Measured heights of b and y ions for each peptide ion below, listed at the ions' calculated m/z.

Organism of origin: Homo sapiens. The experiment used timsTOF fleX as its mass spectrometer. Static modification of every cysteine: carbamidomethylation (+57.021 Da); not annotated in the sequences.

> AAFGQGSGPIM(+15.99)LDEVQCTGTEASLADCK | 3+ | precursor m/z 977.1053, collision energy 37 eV
576.764 100 y11++
606.292 7 y5
619.283 14 b7
693.324 25 y6
720.808 45 y13++
764.361 38 y7
834.864 39 y15++
886.442 14 b10
893.403 19 y8
994.451 29 y9
1051.472 10 y10
1312.551 7 y12

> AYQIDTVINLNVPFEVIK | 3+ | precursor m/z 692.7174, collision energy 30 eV
260.197 27 y2
363.166 4 b3
366.718 55 y6++
586.837 27 y10++
591.277 15 b5
643.379 32 y11++
692.325 19 b6
732.429 100 y6
791.393 19 b7
831.497 27 y7
904.477 11 b8
945.540 19 y8
1018.520 10 b9
1131.604 9 b10
1172.667 12 y10
1285.751 16 y11
1344.716 15 b12

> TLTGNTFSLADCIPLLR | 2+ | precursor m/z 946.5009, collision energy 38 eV
487.251 29 b5
498.340 68 y4
886.482 100 y7
957.519 46 y8
1006.520 38 b10
1121.547 57 b11
1405.751 62 y12

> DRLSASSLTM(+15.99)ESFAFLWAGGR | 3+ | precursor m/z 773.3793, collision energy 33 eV
360.199 15 y4
546.278 58 y5
604.285 50 b11++
647.801 50 b12++
659.362 100 y6
717.353 40 b7
756.854 64 b14++
806.431 41 y7
830.388 30 b15++
830.437 35 b8
844.909 24 y15++
877.468 38 y8
1024.536 34 y9
1078.520 19 b10
1111.568 14 y10
1207.562 44 b11
1294.594 18 b12
1441.663 21 b13
1512.700 30 b14

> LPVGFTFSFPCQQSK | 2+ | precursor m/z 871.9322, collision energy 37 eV
211.144 79 b2
490.262 54 y4
514.302 79 b5
615.350 63 b6
747.345 100 y6
762.419 81 b7
849.451 79 b8
894.414 82 y7
981.446 68 y8
996.519 72 b9
1128.514 84 y9
1229.562 74 y10
1532.720 51 y13

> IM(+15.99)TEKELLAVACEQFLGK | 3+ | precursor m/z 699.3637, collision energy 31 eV
441.213 72 y7++
476.731 48 y8++
487.765 100 b8++
491.217 41 b4
523.284 93 b9++
526.266 44 y9++
572.818 82 b10++
592.345 10 y5
608.336 71 b11++
618.326 72 y11++
803.437 43 y14++
816.902 64 b14++
861.439 39 b7
881.419 76 y7
890.436 47 b15++
952.456 50 y8
974.523 34 b8
992.000 29 y17++
1045.560 49 b9
1051.524 71 y9
1122.561 51 y10
1144.628 62 b10
1215.665 31 b11